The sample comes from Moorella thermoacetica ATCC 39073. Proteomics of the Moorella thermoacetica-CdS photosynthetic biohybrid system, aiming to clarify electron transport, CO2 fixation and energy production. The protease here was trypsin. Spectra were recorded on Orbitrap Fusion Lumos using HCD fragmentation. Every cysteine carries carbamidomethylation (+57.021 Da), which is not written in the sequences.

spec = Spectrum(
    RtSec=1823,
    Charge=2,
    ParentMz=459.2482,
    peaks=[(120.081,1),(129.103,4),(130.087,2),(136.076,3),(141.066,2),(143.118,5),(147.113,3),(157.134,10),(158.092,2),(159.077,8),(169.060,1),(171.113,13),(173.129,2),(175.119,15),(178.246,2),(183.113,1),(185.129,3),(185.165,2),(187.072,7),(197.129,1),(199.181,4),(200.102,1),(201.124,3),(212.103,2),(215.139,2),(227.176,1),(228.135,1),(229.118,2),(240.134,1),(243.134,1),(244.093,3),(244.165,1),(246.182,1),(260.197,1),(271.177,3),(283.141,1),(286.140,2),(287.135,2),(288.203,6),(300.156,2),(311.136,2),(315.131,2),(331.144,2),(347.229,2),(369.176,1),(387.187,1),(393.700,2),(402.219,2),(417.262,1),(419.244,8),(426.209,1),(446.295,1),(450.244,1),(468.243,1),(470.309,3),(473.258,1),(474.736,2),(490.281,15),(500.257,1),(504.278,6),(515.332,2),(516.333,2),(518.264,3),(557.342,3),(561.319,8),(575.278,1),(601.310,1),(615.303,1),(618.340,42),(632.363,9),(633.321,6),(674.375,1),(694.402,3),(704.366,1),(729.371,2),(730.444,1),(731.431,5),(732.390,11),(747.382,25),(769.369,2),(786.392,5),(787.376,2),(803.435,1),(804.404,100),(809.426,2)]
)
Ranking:
1) IGEGAAMIR, probability 99%
Formula: C38H68N12O12S; Monoisotopic mass: 916.4800 Da; Matched intensity: 67%; Backbone bonds with an ion: 8 of 8; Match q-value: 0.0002; Measured neutral mass: 916.482 Da
Matched peaks: 175.119 y1; 288.203 y2; 419.244 y3; 490.281 y4; 561.319 y5; 618.340 y6; 747.382 y7; 804.404 y8; 171.113 b2; 300.156 b3; 158.092 y1-17; 271.177 y2-17; 402.219 y3-17; 473.258 y4-17; 601.310 y6-17; 729.371 y7-18; 786.392 y8-18; 787.376 y8-17; 393.700 y8-18^2+; 143.118 a2; 450.244 prec-18^2+; 159.077 int. GE-28; 169.060 int. GE-18; 187.072 int. GE; 200.102 int. GAA; 244.093 int. GEG; 315.131 int. GEGA; 331.144 int. GAAM